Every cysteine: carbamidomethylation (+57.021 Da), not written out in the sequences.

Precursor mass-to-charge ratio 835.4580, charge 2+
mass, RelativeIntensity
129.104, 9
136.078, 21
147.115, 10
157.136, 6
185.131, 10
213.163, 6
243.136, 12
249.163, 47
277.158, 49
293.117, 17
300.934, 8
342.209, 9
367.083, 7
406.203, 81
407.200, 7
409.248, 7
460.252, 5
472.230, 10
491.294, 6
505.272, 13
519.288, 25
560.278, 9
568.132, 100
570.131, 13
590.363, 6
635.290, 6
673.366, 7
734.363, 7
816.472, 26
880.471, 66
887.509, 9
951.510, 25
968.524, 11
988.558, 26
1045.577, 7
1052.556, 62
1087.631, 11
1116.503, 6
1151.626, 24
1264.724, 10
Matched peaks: y1 +K = 147.115; y3 +YV = 409.248; y7 = 880.471; y8 +A = 951.510; y9 +T = 1052.556; y10 +V = 1151.626; y11 +L = 1264.724; b2 +LY = 277.158; b3 +E = 406.203; b4 +L = 519.288; y1-18 = 129.104; y4-17 = 491.294; y7-64 = 816.472; y8-64 = 887.509; y9-64 = 988.558; y10-64 = 1087.631; a2 = 249.163; LV internal = 213.163; EL internal = 243.136; YE internal = 293.117; ELV internal = 342.209; PQM(+15.99)V internal = 472.230; YELV internal = 505.272; PQM(+15.99)VY internal = 635.290; PQM(+15.99)VYV internal = 734.363; Imm-Y = 136.078
Best match: LYELVTAPQM(+15.99)VYVK (confidence 99%)
Elemental formula: C78H124N16O22S | Calculated monoisotopic mass: 1668.8797 Da | Mass error: +13.0 ppm | Explained intensity: 75% | Backbone bonds with an ion: 8 of 13 | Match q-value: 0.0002 | Source protein: MapZ extracellular domain-containing protein (RAK27_18605, A0AAW9KBY0) | Protein's organism: Carnobacterium maltaromaticum

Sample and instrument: The digestion used trypsin. For these measurements the instrument was Q Exactive HF-X and fragmentation was done by HCD.